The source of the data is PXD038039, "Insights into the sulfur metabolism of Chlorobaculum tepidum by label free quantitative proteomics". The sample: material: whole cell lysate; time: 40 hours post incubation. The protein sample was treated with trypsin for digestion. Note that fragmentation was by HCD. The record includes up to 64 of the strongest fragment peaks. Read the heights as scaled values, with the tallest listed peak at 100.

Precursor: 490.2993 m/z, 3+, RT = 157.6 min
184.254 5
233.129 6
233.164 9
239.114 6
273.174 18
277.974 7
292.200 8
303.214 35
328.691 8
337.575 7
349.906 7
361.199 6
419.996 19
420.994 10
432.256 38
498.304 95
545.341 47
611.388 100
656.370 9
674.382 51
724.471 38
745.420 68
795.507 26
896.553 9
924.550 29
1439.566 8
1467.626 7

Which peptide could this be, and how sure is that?
IRLDILAEIEKR (confident)

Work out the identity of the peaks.
- y2, 303.214
- y3, 432.256
- y4, 545.341
- y4^2+, 273.174
- y5, 674.382
- y6, 745.420
- b4, 498.304
- b5, 611.388
- b6, 724.471
- b7, 795.507
- b8, 924.550
- y5-H2O, 656.370
- y5-H2O^2+, 328.691
- a8, 896.553

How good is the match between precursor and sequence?
The calculated m/z equals 490.2997; accordingly, the error equals -0.8 ppm.

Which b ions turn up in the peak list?
b4, b5, b6, b7 and b8.

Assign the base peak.
The peak at m/z 611.388 is the ion b5, which here means the first 5 residues (IRLDI), charge 1+.